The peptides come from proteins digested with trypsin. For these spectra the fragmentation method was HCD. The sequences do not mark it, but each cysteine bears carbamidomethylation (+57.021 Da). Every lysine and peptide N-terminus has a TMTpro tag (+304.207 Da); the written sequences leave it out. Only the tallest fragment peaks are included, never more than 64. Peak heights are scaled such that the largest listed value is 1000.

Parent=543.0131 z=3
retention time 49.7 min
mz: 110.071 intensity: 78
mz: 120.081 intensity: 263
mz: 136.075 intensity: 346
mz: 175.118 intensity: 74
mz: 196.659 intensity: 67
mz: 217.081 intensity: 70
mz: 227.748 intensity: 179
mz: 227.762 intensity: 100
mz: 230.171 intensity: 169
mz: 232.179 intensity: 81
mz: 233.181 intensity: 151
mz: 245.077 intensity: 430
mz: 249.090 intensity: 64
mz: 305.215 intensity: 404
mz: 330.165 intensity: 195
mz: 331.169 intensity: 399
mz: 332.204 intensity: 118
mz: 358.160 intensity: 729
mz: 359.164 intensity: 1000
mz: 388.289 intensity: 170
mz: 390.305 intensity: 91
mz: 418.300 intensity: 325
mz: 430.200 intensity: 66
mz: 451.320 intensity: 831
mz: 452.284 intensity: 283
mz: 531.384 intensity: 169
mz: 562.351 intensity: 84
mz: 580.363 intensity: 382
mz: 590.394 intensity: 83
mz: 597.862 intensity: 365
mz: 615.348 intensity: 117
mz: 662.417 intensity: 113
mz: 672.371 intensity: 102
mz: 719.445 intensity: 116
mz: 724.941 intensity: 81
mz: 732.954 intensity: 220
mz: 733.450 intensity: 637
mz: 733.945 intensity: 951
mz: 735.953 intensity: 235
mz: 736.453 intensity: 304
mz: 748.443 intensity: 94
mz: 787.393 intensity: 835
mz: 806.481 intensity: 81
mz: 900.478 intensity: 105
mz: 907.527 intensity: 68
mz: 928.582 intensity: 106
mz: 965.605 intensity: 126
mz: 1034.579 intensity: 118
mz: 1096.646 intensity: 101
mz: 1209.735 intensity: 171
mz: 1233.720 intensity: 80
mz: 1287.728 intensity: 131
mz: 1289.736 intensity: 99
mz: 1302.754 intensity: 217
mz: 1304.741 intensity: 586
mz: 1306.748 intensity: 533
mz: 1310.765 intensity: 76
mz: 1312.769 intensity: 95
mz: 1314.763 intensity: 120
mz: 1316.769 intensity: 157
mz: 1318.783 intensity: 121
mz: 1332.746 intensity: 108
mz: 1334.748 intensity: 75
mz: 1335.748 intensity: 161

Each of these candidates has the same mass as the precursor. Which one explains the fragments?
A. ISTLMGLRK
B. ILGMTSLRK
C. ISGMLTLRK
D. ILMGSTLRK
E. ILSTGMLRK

Best fit: D

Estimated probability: 0.99
Assigned peaks: y1 at 451.320, y6 at 965.605, y7 at 1096.646, y8 at 1209.735, b1 at 418.300, b2 at 531.384, b3 at 662.417, b4 at 719.445, b5 at 806.481, b6 at 907.527, y2-NH3 at 590.394, a1 at 390.305, cleaved tag at 305.215